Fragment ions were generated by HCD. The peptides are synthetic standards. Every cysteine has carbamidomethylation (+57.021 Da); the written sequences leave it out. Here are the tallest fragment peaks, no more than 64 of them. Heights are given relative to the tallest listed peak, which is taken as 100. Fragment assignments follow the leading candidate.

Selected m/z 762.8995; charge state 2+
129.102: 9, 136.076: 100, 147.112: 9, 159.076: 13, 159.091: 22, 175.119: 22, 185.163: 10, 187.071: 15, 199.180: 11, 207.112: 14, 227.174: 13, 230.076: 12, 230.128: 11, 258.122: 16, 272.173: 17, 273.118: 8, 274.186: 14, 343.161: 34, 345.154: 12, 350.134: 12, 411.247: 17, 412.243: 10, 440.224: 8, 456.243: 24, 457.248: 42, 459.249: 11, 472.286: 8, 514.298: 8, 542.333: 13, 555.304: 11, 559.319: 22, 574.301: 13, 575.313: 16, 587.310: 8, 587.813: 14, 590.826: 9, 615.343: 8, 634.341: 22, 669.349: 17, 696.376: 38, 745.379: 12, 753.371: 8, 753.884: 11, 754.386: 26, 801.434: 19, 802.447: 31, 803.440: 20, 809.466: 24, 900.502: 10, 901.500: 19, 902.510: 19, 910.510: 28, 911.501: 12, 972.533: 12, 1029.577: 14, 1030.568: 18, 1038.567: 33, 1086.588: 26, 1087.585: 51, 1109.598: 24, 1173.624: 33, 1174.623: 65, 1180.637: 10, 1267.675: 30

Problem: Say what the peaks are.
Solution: y1 175.119, y2 272.173, y4 472.286, y5 559.319, y6 696.376, y7 809.466, y8 910.510, y9 1038.567, y10 1109.598, y10²⁺ 555.304, y11 1180.637, y11²⁺ 590.826, y12 1267.675, y12²⁺ 634.341, b2 258.122, b3 345.154, a2 230.128, p-H2O²⁺ 753.884, p-NH3²⁺ 754.386, immonium W 159.091

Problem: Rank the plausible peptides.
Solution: {"WASAAQTIHSSLPR": "almost certain"}

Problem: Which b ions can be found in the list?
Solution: b2 and b3.